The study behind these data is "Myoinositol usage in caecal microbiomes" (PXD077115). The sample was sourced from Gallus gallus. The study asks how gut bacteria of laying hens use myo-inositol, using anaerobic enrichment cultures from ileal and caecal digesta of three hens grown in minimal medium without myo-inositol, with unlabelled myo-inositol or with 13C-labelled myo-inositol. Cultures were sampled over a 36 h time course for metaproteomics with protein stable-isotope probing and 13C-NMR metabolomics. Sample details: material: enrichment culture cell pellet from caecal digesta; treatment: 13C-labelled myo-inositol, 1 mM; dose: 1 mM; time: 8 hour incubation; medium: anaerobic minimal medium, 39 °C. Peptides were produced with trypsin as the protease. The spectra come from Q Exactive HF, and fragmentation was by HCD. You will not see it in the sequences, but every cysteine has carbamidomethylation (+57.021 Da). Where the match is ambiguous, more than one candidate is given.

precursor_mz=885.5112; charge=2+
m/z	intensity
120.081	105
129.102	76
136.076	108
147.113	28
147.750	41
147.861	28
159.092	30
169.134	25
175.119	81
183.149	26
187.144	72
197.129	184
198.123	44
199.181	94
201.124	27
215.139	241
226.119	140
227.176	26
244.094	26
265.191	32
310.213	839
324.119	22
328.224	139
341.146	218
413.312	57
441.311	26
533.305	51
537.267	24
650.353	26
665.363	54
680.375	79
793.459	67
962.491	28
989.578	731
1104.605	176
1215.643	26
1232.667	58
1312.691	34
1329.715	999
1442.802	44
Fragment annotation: 120.081 is immonium F, 175.119 is y1, 187.144 is a2, 197.129 is b2-H2O, 198.123 is internal-PQ-CO, 199.181 is internal-II-CO, 215.139 is b2, 226.119 is internal-PQ, 227.176 is internal-II, 244.094 is internal-QD, 310.213 is b3-H2O, 328.224 is b3, 341.146 is internal-PQD, 413.312 is a4, 441.311 is b4, 533.305 is y5, 537.267 is internal-PQDPV, 650.353 is internal-PQDPVL, 665.363 is y12(2+), 680.375 is y6, 793.459 is y7, 989.578 is y9, 1104.605 is y10, 1215.643 is y11-NH3, 1232.667 is y11, 1312.691 is y12-NH3, 1329.715 is y12, 1442.802 is y13
Proposed sequence: LTIIPQDPVLFSGTLR (99%)
Molecular formula: C82H136N20O23
Calculated mass: 1769.0087 Da
Error: -0.5 ppm
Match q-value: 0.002
From protein: ATP binding cassette subfamily C member 3 (ABCC3, F1NM51)
Organism: Gallus gallus
Precursor neutral mass: 1769.008 Da